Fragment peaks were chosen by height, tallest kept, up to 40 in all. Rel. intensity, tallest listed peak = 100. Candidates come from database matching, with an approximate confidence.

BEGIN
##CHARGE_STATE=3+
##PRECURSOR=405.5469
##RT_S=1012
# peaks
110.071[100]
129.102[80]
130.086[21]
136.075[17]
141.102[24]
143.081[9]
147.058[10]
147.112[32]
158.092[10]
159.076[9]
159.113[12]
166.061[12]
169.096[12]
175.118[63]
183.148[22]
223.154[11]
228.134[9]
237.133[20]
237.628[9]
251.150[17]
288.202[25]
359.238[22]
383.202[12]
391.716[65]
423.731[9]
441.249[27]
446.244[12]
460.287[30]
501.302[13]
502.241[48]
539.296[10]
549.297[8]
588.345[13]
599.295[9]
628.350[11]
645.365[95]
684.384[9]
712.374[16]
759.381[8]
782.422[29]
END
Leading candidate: M[Oxidation]SVVHGQTAIR
How sure: 99%
Alternative assignments: n/a
Mods: oxidation on M1
Molecular formula: C50H87N17O16S
Calculated mass: 1213.6237 Da
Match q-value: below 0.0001
Observed mass: 1213.619 Da
Matched peaks: imm(H) 110.071, y1-17 158.092, y1 175.118, VH internal 237.133, y2 288.202, y3 359.238, y7-17^2 383.202, y7^2 391.716, y8^2 441.249, y4 460.287, y5 588.345, y6 645.365, y7 782.422

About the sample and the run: Proteins were cut into peptides with trypsin. The instrument was Orbitrap Exploris 480, and the fragmentation method was HCD.